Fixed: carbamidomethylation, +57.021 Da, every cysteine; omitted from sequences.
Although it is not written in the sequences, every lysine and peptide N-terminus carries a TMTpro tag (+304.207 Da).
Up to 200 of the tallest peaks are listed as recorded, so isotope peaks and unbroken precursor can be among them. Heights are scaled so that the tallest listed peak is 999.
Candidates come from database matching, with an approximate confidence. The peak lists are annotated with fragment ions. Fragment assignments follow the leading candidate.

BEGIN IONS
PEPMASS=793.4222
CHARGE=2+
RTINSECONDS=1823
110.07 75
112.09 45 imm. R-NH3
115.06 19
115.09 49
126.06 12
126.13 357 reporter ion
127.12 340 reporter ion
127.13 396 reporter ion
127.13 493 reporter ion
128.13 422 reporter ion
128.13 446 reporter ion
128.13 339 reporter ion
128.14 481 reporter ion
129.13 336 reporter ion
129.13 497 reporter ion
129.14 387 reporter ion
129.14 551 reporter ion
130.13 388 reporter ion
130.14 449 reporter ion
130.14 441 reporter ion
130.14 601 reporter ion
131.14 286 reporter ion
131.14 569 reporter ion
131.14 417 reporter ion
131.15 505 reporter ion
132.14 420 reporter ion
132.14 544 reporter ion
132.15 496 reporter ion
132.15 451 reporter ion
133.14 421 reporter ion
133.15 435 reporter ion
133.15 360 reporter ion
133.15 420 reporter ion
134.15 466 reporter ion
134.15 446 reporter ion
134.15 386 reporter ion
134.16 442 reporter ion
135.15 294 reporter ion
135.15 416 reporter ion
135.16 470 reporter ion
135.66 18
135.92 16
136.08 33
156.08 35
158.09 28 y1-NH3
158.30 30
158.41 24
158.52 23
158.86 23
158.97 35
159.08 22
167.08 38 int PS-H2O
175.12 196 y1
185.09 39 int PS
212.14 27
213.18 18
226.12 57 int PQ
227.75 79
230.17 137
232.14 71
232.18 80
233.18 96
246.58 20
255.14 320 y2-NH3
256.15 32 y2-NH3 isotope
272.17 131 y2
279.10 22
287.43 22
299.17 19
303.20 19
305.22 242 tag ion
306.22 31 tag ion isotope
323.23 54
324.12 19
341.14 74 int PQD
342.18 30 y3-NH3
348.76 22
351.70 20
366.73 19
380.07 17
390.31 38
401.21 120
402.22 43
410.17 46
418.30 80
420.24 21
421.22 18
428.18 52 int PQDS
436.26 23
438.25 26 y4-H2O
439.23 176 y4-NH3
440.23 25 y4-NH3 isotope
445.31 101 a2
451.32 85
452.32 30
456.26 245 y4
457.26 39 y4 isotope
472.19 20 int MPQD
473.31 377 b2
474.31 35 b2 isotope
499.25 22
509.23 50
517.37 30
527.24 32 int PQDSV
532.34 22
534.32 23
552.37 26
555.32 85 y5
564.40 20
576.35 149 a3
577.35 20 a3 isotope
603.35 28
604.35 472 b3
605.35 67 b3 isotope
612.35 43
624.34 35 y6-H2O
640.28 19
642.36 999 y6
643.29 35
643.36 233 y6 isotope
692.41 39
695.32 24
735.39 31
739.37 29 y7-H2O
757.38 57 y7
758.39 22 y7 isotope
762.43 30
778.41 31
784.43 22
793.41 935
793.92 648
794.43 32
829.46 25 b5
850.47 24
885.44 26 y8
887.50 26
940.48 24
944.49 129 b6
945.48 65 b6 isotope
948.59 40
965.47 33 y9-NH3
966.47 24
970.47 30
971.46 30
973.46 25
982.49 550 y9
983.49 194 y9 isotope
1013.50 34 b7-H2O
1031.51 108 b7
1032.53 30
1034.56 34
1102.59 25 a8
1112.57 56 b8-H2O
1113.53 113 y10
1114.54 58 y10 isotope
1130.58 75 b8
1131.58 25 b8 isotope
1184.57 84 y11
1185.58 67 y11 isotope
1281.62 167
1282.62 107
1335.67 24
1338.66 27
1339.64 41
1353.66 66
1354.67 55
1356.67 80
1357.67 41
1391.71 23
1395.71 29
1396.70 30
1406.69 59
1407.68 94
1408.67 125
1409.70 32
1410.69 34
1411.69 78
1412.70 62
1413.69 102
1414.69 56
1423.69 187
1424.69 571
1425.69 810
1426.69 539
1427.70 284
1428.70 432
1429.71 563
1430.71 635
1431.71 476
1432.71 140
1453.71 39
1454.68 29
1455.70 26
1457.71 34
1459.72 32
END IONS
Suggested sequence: PAMPQDSVPSPR
Estimated confidence: 0.99
Molecular formula: C62[13C]7H113N17[15N]2O21S; Calculated monoisotopic mass: 1584.8255 Da; Mass error: +2.8 ppm; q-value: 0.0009; From protein: ATP-citrate synthase (ACLY, P53396); Residues: 472-483; Organism: Homo sapiens; Order not shown by the fragments: P9-S10

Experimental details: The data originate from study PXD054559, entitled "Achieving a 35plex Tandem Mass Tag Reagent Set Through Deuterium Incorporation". The sample was prepared from Homo sapiens. Sample conditions: material: cells. Digestion enzyme: trypsin. Fragmentation type: HCD.